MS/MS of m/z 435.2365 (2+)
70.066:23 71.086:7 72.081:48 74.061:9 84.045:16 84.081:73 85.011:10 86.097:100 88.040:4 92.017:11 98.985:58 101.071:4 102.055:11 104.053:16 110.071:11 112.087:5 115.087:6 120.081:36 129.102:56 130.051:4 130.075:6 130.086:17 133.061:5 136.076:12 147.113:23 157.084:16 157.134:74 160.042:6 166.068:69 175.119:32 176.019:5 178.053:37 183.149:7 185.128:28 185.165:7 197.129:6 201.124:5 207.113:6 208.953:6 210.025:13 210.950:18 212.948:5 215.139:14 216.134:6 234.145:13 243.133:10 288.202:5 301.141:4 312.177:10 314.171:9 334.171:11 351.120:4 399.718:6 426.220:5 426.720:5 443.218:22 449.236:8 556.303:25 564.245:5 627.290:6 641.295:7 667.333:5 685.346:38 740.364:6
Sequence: ALEIMHR (confidence 99%)
Chemical formula: C37H64N12O10S | Theoretical neutral mass: 868.4589 Da | Mass error: -0.5 ppm | Backbone bonds with an ion: 6 of 6 | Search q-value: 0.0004 | Protein: Septin-interacting protein 1 (sip1, Q9Y103) | Residues: 726-732 | Species: Drosophila melanogaster | Residues whose order the peaks leave open: none
Peak assignments: 84.045 [E-H2O immonium] | 86.097 [L/I immonium] | 102.055 [E immonium] | 104.053 [M immonium] | 110.071 [H immonium] | 112.087 [R-NH3 immonium] | 157.134 [a2] | 175.119 [y1] | 185.128 [b2] | 312.177 [y2] | 314.171 [b3] | 334.171 [y5-H2O^2+] | 399.718 [y6^2+] | 426.720 [parent-NH3^2+] | 443.218 [y3] | 556.303 [y4] | 667.333 [y5-H2O] | 685.346 [y5]

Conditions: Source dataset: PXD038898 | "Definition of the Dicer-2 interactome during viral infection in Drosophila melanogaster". Species: Drosophila melanogaster. Peptides were generated by digestion with trypsin. Instrument for these spectra: Q Exactive.